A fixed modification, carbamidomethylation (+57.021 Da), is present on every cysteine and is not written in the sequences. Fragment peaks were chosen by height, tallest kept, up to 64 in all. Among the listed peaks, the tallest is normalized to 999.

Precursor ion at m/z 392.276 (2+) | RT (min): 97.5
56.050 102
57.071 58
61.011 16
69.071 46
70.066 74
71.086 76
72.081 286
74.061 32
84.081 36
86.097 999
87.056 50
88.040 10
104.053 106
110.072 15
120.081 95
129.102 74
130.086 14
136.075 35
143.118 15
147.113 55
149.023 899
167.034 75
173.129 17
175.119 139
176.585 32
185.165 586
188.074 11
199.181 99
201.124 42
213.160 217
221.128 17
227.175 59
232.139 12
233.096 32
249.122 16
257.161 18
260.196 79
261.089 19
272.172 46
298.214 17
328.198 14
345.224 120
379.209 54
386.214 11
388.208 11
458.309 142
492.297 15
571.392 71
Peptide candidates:
* VIILAVR (prob. 60%)
* VLILAVR (prob. 35%)
Leucine and isoleucine cannot be told apart here.
Observed mass: 782.537 Da
Peak assignments (top candidate): 175.119: y1, 345.224: y3, 458.309: y4, 571.392: y5, 213.160: b2, 257.161: y2-NH3, 328.198: y3-NH3, 185.165: a2, 199.181: internal II-CO, 227.175: internal II, 298.214: internal ILA, 72.081: Imm-V, 86.097: Imm-L/I

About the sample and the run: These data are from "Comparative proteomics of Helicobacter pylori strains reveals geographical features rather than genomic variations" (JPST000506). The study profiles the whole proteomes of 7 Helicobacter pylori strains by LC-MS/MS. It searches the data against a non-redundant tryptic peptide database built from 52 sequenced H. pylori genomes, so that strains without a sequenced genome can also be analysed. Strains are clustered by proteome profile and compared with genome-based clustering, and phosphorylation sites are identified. The sample: organism: Helicobacter pylori. The protein sample was treated with trypsin for digestion.